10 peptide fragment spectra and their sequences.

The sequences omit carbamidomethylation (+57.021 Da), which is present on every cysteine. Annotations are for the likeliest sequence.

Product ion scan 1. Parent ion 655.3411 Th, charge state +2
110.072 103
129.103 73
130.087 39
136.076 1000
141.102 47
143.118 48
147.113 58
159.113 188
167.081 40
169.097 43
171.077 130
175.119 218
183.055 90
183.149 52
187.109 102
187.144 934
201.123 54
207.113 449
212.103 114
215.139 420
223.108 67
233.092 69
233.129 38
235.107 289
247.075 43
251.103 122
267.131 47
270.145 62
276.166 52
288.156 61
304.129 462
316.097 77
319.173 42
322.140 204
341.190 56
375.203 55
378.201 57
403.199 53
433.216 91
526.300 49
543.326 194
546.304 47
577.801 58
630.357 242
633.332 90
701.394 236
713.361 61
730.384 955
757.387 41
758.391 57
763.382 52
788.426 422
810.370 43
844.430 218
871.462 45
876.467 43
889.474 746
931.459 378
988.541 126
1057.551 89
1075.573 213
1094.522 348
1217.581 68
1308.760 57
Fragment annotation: 136.076 = Y immonium, 141.102 = internal PA-CO, 159.113 = internal SV-CO, 169.097 = internal PA, 175.119 = y1, 187.109 = internal SV, 201.123 = internal VT, 207.113 = a2, 223.108 = internal YS-CO, 233.092 = internal YS-H2O, 235.107 = b2, 251.103 = internal YS, 270.145 = internal SVT-H2O, 276.166 = y2, 288.156 = internal SVT, 304.129 = b3-H2O, 322.140 = b3, 403.199 = b4-H2O, 526.300 = y5-NH3, 543.326 = y5, 630.357 = y6, 701.394 = y7, 788.426 = y8, 871.462 = y9-H2O, 889.474 = y9, 988.541 = y10, 1075.573 = y11
Hits: {"AYSVTSASPAVTR": "99%"}
Modifications: none
Mass error: +0.2 ppm
Matched intensity: 53%
Order not fixed by the main ion series: A1-Y2, P9-V11

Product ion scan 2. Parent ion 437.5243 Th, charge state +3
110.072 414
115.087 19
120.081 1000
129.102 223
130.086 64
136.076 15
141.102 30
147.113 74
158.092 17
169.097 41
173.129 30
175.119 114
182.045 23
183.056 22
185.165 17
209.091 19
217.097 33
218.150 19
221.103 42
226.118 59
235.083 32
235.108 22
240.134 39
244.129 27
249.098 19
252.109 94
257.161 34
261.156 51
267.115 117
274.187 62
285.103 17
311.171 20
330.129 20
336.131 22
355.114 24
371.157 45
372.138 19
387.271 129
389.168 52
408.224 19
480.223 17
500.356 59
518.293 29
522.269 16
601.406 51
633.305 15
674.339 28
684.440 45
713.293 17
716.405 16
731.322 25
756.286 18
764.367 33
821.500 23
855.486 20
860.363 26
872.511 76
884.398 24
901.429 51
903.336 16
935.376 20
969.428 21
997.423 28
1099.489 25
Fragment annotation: 110.072 = H immonium, 120.081 = F immonium, 129.102 = y1-H2O, 130.086 = y1-NH3, 147.113 = y1, 235.108 = a2, 244.129 = y2-NH3, 252.109 = internal HN, 261.156 = y2, 285.103 = internal M(+15.99)H, 408.224 = y3, 522.269 = y4, 633.305 = y5-NH3, 764.367 = y6, 884.398 = y7-NH3, 901.429 = y7, 903.336 = b7, 1099.489 = y9-CH4SO
Hits: {"FDM(+15.99)HNQNFNK": "99%"}
Modifications: oxidation on M3
Mass error: +0.1 ppm
Matched intensity: 57%
Order not fixed by the main ion series: F1-M3, N5-Q6

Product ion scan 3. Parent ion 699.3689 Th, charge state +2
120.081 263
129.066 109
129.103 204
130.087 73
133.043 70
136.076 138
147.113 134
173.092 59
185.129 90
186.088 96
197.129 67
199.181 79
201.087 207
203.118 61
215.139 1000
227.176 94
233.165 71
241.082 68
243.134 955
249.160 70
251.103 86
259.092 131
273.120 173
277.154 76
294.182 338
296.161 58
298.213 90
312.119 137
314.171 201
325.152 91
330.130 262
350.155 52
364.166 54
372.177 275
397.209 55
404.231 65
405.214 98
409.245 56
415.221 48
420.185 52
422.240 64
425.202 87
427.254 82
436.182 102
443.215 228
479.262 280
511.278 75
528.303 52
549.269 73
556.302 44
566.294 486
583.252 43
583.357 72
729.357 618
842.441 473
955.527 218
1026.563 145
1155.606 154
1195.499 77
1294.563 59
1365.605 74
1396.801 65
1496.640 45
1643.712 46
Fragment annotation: 120.081 = F immonium, 129.103 = y1-H2O, 130.087 = y1-NH3, 136.076 = Y immonium, 147.113 = y1, 173.092 = internal EA-CO, 185.129 = internal AL, 186.088 = internal GQ, 199.181 = internal LL-CO, 201.087 = internal EA, 215.139 = a2, 227.176 = internal LL, 241.082 = internal EE-H2O, 243.134 = b2, 251.103 = internal YS, 259.092 = internal EE, 273.120 = internal SGQ, 277.154 = y2-NH3, 294.182 = y2, 296.161 = internal EAL-H2O, 298.213 = internal ALL, 312.119 = internal EEA-H2O, 314.171 = internal EAL, 330.130 = internal EEA, 372.177 = b3, 404.231 = y3-H2O, 405.214 = y3-NH3, 415.221 = a4, 420.185 = internal SGQF, 422.240 = y3, 425.202 = b4-H2O, 427.254 = internal EALL, 436.182 = internal YSGQ, 443.215 = b4, 479.262 = y4, 528.303 = a5, 549.269 = y5-NH3, 556.302 = b5, 566.294 = y5, 729.357 = y6, 842.441 = y7, 955.527 = y8, 1026.563 = y9, 1155.606 = y10
Hits: {"LEEALLYSGQFK": "99%"}
Modifications: none
Mass error: -0.4 ppm
Matched intensity: 87%
Order not fixed by the main ion series: L1-E2

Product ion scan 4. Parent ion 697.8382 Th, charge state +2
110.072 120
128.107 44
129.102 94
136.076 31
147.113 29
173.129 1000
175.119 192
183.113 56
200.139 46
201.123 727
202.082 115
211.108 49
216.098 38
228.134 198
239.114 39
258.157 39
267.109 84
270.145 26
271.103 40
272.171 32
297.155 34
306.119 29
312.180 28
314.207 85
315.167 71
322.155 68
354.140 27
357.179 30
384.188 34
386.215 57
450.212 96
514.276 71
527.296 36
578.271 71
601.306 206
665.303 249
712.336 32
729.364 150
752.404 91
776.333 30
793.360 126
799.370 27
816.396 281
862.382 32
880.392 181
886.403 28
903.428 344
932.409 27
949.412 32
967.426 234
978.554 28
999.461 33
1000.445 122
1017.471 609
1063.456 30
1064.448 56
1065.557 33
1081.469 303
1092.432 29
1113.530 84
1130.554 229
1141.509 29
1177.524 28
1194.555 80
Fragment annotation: 173.129 = a2, 175.119 = y1, 183.113 = b2-H2O, 200.139 = internal IN-CO, 201.123 = b2, 202.082 = internal NS, 216.098 = internal SQ, 228.134 = internal IN, 258.157 = y2-CH4SO, 297.155 = internal INS-H2O, 314.207 = b3, 315.167 = internal INS, 322.155 = y2, 386.215 = y3-CH4SO, 450.212 = y3, 514.276 = y4-CH4SO, 578.271 = y4, 601.306 = y5-CH4SO, 665.303 = y5, 729.364 = y6-CH4SO, 776.333 = y6-NH3, 793.360 = y6, 816.396 = y7-CH4SO, 862.382 = y7-H2O, 880.392 = y7, 903.428 = y8-CH4SO, 949.412 = y8-H2O, 967.426 = y8, 1017.471 = y9-CH4SO, 1063.456 = y9-H2O, 1064.448 = y9-NH3, 1081.469 = y9, 1130.554 = y10-CH4SO, 1177.524 = y10-NH3, 1194.555 = y10
Hits: {"SIINSSQSQQM(+15.99)R": "99%"}
Modifications: oxidation on M11
Mass error: -0.1 ppm
Matched intensity: 82%
Order not fixed by the main ion series: S1-I2

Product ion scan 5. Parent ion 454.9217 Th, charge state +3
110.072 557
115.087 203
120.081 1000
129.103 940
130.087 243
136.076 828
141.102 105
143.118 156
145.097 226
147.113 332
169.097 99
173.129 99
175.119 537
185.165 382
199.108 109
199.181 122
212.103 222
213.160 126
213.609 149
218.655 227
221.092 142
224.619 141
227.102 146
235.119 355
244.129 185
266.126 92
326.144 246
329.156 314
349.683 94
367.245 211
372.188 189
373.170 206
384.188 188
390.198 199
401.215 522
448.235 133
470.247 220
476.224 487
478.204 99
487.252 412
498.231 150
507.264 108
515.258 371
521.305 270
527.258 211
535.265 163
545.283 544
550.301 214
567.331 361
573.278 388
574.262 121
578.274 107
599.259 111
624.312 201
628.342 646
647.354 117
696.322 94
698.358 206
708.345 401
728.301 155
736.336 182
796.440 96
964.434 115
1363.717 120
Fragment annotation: 175.119 = y1, 326.144 = internal PNN, 384.188 = y3-NH3, 401.215 = y3, 498.231 = y4-NH3, 515.258 = y4, 550.301 = b5-NH3, 567.331 = b5, 628.342 = y5, 647.354 = b6-NH3, 796.440 = y7
Hits: {"IKPNNPALNPER": "90%"}
Modifications: none
Mass error: +1.3 ppm
Matched intensity: 21%
Order not fixed by the main ion series: I1-N5, P6-A7, P10-E11

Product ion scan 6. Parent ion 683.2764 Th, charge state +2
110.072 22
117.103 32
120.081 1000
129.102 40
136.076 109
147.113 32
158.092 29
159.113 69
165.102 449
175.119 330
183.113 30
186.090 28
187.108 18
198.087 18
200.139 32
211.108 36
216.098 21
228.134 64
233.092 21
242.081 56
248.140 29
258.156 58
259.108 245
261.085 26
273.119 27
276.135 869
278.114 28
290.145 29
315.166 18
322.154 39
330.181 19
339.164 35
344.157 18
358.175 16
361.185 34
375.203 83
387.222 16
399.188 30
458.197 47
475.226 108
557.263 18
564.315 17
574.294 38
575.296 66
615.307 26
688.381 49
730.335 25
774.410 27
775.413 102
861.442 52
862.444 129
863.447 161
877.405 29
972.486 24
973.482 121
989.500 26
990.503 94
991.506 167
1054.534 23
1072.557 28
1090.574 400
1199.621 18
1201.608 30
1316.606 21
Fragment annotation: 120.081 = F immonium, 136.076 = Y immonium, 158.092 = y1-NH3, 175.119 = y1, 258.156 = y2-CH4SO, 261.085 = b2-NH3, 278.114 = b2, 322.154 = y2, 615.307 = y5-CH4SO, 730.335 = y6-CH4SO, 877.405 = y7-CH4SO
Hits: {"YNM(+15.99)FDLEDM(+15.99)R": "90%"}
Modifications: oxidation on M3 and oxidation on M9
Mass error: +0.4 ppm
Matched intensity: 29%
Order not fixed by the main ion series: Y1-N2, M3-D8

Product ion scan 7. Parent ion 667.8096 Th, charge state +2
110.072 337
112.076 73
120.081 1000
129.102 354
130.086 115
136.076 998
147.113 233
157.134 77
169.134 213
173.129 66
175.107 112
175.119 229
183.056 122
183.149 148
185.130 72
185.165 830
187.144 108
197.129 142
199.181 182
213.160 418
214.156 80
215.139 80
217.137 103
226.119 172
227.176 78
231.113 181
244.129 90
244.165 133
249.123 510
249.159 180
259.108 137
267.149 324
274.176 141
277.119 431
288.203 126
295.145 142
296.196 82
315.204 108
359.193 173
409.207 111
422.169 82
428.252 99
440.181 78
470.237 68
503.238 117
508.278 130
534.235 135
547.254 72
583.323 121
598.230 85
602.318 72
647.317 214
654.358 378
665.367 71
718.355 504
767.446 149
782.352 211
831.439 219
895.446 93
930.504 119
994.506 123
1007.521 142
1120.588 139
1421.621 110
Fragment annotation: 120.081 = F immonium, 136.076 = Y immonium, 175.119 = y1, 249.123 = a2, 259.108 = b2-H2O, 277.119 = b2, 422.169 = b3-H2O, 440.181 = b3, 534.235 = y4-CH4SO, 598.230 = y4, 647.317 = y5-CH4SO, 718.355 = y6-CH4SO, 782.352 = y6, 831.439 = y7-CH4SO, 895.446 = y7, 994.506 = y8-CH4SO
Hits: {"EFYIAIM(+15.99)M(+15.99)ER": "99%"}
Modifications: oxidation on M7 and oxidation on M8
Mass error: +0.0 ppm
Matched intensity: 40%
Order not fixed by the main ion series: E1-F2, A5-I6, M7-E9

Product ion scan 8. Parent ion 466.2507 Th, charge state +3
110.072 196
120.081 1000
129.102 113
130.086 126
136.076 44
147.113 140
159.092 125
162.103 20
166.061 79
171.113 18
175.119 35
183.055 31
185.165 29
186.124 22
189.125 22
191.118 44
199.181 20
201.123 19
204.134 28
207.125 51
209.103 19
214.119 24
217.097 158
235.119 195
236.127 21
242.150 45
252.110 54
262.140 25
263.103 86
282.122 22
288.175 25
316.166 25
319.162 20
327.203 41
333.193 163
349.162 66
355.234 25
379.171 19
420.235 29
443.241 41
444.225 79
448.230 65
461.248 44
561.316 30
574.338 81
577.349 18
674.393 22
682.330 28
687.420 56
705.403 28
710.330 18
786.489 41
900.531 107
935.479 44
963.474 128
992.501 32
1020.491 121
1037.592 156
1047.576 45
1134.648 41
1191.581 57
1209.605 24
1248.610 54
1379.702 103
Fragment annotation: 110.072 = H immonium, 120.081 = F immonium, 129.102 = y1-H2O, 130.086 = y1-NH3, 147.113 = y1, 159.092 = W immonium, 186.124 = internal NV-CO, 207.125 = internal PH-CO, 214.119 = internal NV, 235.119 = internal PH, 242.150 = internal LQ, 252.110 = internal HN, 263.103 = b2, 316.166 = y2-NH3, 327.203 = internal NVL, 333.193 = y2, 349.162 = internal PHN, 355.234 = internal LLQ, 443.241 = y3-H2O, 444.225 = y3-NH3, 448.230 = internal PHNV, 461.248 = y3, 561.316 = internal PHNVL, 574.338 = y4, 682.330 = a6, 687.420 = y5, 710.330 = b6, 786.489 = y6, 900.531 = y7, 1037.592 = y8, 1134.648 = y9
Hits: {"FDPHNVLLQWK": "99%"}
Modifications: none
Mass error: +0.3 ppm
Matched intensity: 70%
Order not fixed by the main ion series: F1-D2

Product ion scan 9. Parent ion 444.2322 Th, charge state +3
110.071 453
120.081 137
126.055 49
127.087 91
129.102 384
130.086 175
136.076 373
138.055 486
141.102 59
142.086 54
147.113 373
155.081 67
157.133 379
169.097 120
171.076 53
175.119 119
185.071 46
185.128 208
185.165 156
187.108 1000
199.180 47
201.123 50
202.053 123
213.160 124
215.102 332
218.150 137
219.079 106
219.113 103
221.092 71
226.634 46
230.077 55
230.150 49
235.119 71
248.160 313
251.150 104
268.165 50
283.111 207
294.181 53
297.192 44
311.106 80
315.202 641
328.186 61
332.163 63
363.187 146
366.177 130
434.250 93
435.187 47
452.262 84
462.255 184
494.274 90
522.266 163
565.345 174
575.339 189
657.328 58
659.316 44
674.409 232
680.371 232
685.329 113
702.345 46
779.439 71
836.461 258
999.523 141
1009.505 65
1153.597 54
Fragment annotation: 110.071 = H immonium, 129.102 = y1-H2O, 130.086 = y1-NH3, 136.076 = Y immonium, 147.113 = y1, 157.133 = a2, 185.128 = b2, 201.123 = y2-NH3, 218.150 = y2, 226.634 = y4 2+, 268.165 = b3-CH4SO, 297.192 = y3-H2O, 315.202 = y3, 328.186 = internal VDL, 332.163 = b3, 366.177 = internal DLH, 434.250 = y4-H2O, 435.187 = internal YGVD, 452.262 = y4, 565.345 = y5, 680.371 = y6, 702.345 = b7-CH4SO, 779.439 = y7, 836.461 = y8, 999.523 = y9, 1153.597 = y11-CH4SO
Hits: {"LAM(+15.99)YGVDLHPAK": "99%"}
Modifications: oxidation on M3
Mass error: -0.3 ppm
Matched intensity: 46%
Order not fixed by the main ion series: L1-A2

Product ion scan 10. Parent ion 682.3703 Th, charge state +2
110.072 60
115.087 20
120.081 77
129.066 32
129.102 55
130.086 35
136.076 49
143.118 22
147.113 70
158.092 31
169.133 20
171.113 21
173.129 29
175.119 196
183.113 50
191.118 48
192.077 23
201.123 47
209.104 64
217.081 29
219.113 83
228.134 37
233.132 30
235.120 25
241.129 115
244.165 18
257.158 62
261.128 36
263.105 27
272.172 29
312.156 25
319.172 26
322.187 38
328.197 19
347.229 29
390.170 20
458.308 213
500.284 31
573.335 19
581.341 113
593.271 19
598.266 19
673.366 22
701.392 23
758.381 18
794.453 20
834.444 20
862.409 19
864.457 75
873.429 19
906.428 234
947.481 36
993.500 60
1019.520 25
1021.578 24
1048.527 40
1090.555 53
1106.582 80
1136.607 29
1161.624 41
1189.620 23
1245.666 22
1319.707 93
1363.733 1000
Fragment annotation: 136.076 = Y immonium, 158.092 = y1-NH3, 175.119 = y1, 241.129 = b2-NH3, 257.158 = y2-NH3, 328.197 = y3-NH3, 458.308 = y4, 500.284 = b4, 573.335 = y5, 673.366 = prec-H2O 2+, 701.392 = y6, 864.457 = y7, 906.428 = b7, 993.500 = y8, 1019.520 = b8, 1090.555 = b9, 1106.582 = y9, 1161.624 = a10, 1189.620 = b10, 1245.666 = y10-NH3, 1363.733 = prec
Hits: {"TRIEYQDIAVR": "99%"}
Modifications: none
Mass error: +0.4 ppm
Matched intensity: 60%
Order not fixed by the main ion series: T1-R2

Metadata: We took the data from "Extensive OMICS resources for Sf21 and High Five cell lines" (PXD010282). The study's record names Spodoptera frugiperda and Trichoplusia ni. Digestion: trypsin. Note that fragments of known charge are reported as if singly charged.